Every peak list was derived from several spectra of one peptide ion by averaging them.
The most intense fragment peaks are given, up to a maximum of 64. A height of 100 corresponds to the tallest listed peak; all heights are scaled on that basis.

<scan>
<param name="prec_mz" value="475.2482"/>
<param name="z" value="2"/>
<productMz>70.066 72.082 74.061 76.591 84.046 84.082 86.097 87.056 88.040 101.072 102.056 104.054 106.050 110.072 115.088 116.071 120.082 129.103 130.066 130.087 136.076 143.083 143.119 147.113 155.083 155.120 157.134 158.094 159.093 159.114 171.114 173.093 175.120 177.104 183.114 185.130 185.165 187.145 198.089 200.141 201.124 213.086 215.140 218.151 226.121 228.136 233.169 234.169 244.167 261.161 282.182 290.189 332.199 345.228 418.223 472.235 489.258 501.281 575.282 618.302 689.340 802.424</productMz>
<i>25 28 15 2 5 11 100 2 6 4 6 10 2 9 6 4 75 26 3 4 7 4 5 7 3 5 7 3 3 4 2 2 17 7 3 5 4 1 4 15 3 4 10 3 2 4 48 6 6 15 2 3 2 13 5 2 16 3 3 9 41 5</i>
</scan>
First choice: FLAEAGWR
Confidence: 99%
Theoretical neutral mass: 948.4818 Da
Protein match: DNA topoisomerase 3 (topB, P14294)
Peak annotations: imm. E-H2O = 84.046 | imm. L/I = 86.097 | imm. E = 102.056 | imm. F = 120.082 | LA-CO internal = 157.134 | y1-NH3 = 158.094 | imm. W = 159.093 | y1 = 175.120 | LA internal = 185.130 | b2 = 261.161 | b3 = 332.199 | y3 = 418.223 | y4-NH3 = 472.235 | y4 = 489.258 | y5 = 618.302 | y6 = 689.340 | y7 = 802.424

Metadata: The specimen is from Escherichia coli. The method of fragmentation was HCD.